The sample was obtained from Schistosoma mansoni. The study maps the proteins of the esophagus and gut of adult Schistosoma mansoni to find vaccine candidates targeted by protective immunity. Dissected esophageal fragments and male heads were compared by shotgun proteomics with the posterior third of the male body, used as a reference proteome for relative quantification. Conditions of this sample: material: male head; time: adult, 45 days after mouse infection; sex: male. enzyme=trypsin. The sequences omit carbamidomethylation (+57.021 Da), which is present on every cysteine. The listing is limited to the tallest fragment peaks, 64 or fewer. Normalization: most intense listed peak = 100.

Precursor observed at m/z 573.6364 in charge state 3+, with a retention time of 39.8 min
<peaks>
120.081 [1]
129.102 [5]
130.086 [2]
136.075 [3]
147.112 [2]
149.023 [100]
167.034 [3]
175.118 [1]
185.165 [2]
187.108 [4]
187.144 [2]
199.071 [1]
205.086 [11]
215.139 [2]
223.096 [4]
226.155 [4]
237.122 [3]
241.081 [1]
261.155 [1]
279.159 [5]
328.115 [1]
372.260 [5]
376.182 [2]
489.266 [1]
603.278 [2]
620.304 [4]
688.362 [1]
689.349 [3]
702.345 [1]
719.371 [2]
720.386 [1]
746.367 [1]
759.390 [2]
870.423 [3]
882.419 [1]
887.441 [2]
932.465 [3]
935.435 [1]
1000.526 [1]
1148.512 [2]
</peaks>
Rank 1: KAYQEVLQEEEPKK
Estimated confidence: 0.90
Modified residues: none
Calculated mass: 1717.8887 Da
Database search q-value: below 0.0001
Measured neutral mass: 1717.887 Da
Annotated peaks: {"y1 +K": 147.112, "y3 +PK": 372.260, "y6 +EEE": 759.390, "y7 +Q": 887.441, "y8 +L": 1000.526, "b5": 620.304, "b6 +V": 719.371, "y1-H2O": 129.102, "y1-NH3": 130.086, "y7-NH3": 870.423, "b5-NH3": 603.278, "b6-NH3": 702.345, "Imm-Y": 136.075}